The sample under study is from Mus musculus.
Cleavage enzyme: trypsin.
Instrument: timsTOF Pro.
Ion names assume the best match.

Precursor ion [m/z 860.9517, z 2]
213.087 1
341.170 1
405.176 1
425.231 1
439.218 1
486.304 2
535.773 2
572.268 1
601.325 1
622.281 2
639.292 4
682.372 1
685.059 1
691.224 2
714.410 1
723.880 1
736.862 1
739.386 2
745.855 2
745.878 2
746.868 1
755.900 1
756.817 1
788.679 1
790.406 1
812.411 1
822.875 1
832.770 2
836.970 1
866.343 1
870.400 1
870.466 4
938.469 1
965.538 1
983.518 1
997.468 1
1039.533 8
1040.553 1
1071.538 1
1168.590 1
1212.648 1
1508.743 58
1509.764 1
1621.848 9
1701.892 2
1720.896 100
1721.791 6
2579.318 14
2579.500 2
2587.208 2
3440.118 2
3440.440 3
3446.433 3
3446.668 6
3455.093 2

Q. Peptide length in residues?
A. Number of residues: 15.

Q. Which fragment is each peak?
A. p 1720.896 | y13 1508.743 | y14 1621.848 | y9 1039.533 | b8 870.466 | y5 639.292 | y13-H2O^2+ 745.878 | y5-NH3 622.281 | y3 439.218 | y8 938.469 | b6 682.372 | y10 1168.590 | b4 425.231 | b9-H2O 965.538

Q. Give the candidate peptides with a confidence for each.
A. VLPDKETSLVEAYEK
ID confidence: 0.99
Alternative assignments: none

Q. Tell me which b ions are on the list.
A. b4, b6 and b8.

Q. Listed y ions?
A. y3, y5, y8, y9, y10, y13 and y14.